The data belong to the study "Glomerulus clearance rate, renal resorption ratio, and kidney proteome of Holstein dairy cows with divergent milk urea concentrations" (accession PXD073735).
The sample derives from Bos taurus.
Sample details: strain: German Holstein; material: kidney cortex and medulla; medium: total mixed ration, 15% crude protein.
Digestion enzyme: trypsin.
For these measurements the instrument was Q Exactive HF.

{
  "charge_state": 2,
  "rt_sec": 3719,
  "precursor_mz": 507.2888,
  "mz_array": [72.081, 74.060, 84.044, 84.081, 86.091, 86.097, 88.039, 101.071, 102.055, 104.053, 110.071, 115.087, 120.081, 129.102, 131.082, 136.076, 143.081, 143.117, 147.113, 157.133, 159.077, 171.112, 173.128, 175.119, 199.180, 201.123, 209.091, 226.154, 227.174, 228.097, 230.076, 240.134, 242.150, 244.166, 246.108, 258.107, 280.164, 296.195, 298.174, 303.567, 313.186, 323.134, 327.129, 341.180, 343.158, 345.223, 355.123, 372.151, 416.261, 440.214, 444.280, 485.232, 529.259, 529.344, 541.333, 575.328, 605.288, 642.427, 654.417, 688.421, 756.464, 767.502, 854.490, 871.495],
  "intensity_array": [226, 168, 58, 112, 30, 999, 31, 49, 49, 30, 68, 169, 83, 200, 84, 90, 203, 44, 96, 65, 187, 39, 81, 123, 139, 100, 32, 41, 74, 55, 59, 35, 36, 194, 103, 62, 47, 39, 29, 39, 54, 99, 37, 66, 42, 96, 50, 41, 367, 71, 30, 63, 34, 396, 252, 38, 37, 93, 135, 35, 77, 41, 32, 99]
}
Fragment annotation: y1 +R = 175.119, y3 +GL = 345.223, y4 +A = 416.261, y5 +L = 529.344, y6 +L = 642.427, y7 +N = 756.464, y8 +D = 871.495, b2 +AA = 143.081, b3 +D = 258.107, b4 +N = 372.151, b5 +L = 485.232, b4-NH3 = 355.123, a2 = 115.087, internal GL-CO = 143.117, internal GL = 171.112, internal LL-CO = 199.180, internal LL = 227.174, internal DN = 230.076, internal LAG = 242.150, internal DNL = 343.158, immonium L/I = 86.097, immonium D = 88.039
Candidate peptides:
1) AADNLLAGLR (almost certain)
Error: -3.4 ppm; From protein: Glyoxylate reductase/hydroxypyruvate reductase (GRHPR, F1MB84); Residues: 309-318; Species: Bos taurus; Termini: one end was not made by the enzyme